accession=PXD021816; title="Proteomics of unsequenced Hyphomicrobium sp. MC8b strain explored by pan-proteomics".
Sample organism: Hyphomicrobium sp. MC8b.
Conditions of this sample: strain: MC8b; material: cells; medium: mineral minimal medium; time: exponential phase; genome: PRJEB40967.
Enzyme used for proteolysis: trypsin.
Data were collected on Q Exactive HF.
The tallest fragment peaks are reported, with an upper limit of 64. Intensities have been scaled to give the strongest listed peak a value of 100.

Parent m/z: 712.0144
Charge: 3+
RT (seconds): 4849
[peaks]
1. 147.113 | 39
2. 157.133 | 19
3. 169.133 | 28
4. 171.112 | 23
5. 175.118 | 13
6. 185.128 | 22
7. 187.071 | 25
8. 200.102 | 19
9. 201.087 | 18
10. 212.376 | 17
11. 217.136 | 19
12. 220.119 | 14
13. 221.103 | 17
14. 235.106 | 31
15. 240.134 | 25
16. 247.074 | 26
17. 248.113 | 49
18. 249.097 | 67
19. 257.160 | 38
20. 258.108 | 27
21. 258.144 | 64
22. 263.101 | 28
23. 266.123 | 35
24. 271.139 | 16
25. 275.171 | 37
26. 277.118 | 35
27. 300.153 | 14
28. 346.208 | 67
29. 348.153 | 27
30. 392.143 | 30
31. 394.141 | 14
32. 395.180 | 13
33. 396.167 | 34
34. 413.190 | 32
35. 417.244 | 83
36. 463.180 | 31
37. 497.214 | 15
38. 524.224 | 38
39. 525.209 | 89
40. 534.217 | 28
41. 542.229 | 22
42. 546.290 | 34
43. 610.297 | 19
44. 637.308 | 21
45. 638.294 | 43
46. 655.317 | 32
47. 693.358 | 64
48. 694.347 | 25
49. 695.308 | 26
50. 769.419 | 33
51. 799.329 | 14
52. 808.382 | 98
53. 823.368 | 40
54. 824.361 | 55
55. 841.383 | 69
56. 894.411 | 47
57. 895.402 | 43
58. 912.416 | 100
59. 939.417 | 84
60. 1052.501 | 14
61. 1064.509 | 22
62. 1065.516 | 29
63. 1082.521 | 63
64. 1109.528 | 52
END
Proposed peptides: {"QHFEIGEALGLMDFEAAQK": 0.99}
Theoretical neutral mass: 2133.0201 Da | Precursor mass error: +0.6 ppm | Explained intensity: 88% | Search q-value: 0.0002 | Observed mass: 2133.021 Da
Ions assigned: b8 = 912.42; y7 = 808.38; b4-17 = 525.21; y8 = 939.42; y4 = 417.24; b7 = 841.38; b2-17 = 249.10; y3 = 346.21; y6 = 693.36; y2-17 = 258.14; b10 = 1082.52; b7-17 = 824.36; y10 = 1109.53; b2-18 = 248.11; b8-18 = 894.41; b5-17 = 638.29; b8-17 = 895.40; b7-18 = 823.37; y1 = 147.11; y2-18 = 257.16; b4-18 = 524.22; y2 = 275.17; internal FE = 277.12; b2 = 266.12; b3-17 = 396.17; y5 = 546.29; b5 = 655.32; b3 = 413.19; internal DF-28 = 235.11; internal DFEA = 463.18; internal DFE = 392.14; b10-18 M+1 = 1065.52; internal DF = 263.10; internal FEA = 348.15; internal GEA = 258.11; b6-17 = 695.31; internal MD = 247.07; internal GE = 187.07; internal IG = 171.11; b4 = 542.23; b10-18 = 1064.51; internal AL = 185.13; b5-18 = 637.31; internal AQ = 200.10; internal AL-28 = 157.13; internal EA = 201.09; internal AAQ = 271.14; y9 = 1052.50; internal EIG = 300.15; internal MDF = 394.14; b3-18 = 395.18